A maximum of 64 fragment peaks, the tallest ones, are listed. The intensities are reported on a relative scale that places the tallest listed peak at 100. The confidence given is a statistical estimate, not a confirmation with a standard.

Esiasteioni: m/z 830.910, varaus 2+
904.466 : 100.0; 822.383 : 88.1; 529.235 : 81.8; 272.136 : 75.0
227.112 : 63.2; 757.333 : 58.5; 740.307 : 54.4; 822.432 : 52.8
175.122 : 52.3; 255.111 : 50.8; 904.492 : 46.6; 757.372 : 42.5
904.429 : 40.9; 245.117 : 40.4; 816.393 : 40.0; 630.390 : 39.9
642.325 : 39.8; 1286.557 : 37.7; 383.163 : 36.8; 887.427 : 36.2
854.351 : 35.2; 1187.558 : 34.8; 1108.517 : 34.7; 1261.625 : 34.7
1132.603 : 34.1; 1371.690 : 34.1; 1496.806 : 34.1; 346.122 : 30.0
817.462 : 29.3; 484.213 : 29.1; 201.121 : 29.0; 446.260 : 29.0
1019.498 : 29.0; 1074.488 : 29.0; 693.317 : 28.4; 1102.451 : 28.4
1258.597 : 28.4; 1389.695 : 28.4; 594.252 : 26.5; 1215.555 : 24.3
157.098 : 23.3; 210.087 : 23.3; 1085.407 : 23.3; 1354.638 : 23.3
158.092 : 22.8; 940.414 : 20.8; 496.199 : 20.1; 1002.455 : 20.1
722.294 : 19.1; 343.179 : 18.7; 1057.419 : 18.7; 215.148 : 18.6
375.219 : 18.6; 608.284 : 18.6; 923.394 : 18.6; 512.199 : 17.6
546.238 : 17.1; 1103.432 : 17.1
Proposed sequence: RDQEIDNC(+57.02)ALALSR
ID confidence: 98%
Share of listed intensity explained: 53%
Bond coverage: 10 of 13
Protein: Coiled-coil domain-containing protein 39 (Ccdc39, Q9D5Y1)
Protein positions: 237-250
Precursor neutral mass: 1659.805 Da
Residues whose order the peaks leave open: R1-D2, N7-C8, L12-S13
Marked peaks:
175.122 → y1
630.390 → y6
904.466 → y8
1019.498 → y9
1261.625 → y11
1389.695 → y12
272.136 → b2
529.235 → b4
642.325 → b5
757.333 → b6
1102.451 → b9
1215.555 → b10
608.284 → b10 2+
1286.557 → b11
158.092 → y1-NH3
887.427 → y8-NH3
1002.455 → y9-NH3
1371.690 → y12-H2O
255.111 → b2-NH3
383.163 → b3-NH3
740.307 → b6-NH3
854.351 → b7-NH3
1187.558 → a10
822.383 → parent-NH3 2+
346.122 → NC(+57.02)A internal

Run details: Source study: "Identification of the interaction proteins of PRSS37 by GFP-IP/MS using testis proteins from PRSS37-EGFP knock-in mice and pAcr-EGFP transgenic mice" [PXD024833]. Organism: Mus musculus. Sample conditions: material: testis; genotype: pAcr-EGFP transgenic; extract: anti-GFP immunoprecipitation. enzyme=trypsin. Run on TripleTOF 5600.